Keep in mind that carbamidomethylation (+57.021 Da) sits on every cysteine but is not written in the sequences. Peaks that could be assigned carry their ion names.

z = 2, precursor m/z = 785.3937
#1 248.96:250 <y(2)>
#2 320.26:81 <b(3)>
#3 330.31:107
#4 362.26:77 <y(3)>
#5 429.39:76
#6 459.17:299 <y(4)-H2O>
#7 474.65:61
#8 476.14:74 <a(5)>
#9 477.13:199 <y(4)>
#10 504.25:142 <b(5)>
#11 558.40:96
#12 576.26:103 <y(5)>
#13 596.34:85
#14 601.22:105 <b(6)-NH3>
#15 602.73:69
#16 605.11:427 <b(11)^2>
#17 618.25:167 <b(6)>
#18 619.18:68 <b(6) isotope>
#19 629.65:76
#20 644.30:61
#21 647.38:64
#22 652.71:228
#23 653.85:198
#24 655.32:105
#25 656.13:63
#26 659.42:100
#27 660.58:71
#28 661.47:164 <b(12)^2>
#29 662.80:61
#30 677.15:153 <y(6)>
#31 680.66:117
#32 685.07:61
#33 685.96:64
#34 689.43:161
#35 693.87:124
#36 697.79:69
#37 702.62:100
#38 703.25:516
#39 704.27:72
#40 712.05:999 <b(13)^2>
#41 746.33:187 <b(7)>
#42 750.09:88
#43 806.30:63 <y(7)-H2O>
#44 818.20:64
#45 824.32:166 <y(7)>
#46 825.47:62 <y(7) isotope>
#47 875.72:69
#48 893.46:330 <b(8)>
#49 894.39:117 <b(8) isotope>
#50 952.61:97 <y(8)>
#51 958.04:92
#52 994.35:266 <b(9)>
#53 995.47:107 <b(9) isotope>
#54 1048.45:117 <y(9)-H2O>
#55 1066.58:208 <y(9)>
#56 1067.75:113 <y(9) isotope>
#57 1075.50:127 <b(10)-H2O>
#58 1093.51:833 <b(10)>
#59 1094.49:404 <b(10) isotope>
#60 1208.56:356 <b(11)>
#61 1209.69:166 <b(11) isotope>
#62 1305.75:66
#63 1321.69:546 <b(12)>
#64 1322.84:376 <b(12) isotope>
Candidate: GFDALNKFTVDLTE (near certain)
Calculated mass: 1568.7722 Da; Precursor error: +0.4 ppm; Intensity explained: 71%; Cleavages seen: 10 of 13; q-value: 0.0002; Residues whose order the peaks leave open: G1-D3, A4-L5

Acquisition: In terms of species, the sample is from Schizosaccharomyces pombe OY26. Sample conditions: strain: oy26; material: whole cell lysate; extract: in-gel digest with GluC. Protein cleavage by Glu-C. Setup: LTQ Orbitrap Elite, CID. MS2 resolution: low (0.5 m/z tolerance).